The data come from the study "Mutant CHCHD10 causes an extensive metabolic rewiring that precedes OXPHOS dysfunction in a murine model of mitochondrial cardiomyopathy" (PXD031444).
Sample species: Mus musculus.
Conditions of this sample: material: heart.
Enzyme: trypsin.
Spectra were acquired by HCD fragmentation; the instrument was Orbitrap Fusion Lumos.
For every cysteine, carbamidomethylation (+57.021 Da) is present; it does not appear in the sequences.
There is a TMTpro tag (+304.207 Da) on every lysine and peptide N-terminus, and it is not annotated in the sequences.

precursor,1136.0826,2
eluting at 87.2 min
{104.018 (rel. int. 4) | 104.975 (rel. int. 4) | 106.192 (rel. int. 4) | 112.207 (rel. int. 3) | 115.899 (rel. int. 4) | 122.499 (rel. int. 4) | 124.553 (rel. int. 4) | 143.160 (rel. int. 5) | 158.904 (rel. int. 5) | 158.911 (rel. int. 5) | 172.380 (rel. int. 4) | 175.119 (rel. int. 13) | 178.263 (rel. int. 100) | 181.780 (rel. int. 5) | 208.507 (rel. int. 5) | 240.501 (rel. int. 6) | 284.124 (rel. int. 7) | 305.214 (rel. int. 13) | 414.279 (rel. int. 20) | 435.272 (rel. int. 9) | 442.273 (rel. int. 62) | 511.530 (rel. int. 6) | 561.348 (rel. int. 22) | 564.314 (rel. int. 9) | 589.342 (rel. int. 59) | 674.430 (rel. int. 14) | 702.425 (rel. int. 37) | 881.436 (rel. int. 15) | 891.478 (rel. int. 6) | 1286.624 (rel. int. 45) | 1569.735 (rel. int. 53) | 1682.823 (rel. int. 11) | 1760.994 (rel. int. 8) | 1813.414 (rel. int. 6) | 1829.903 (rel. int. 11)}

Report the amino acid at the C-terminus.
Arginine (R)

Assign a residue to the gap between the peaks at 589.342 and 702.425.
The residue matching the gap of 113.083 is leucine or isoleucine (L/I), residue mass 113.084.

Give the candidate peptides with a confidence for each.
HFIPADYLESTEEFIR
Probability correct: 99%
Competing matches: nothing close

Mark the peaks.
175.119: y1
435.272: y3
564.314: y4
881.436: y7
1286.624: y10
1569.735: y13
1682.823: y14
1829.903: y15
442.273: b1
589.342: b2
702.425: b3
414.279: a1
561.348: a2
674.430: a3
284.124: int. PAD
305.214: cleaved tag

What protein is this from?
Sorbin and SH3 domain-containing protein 1 (Sorbs1, Q62417), residues 972 to 987.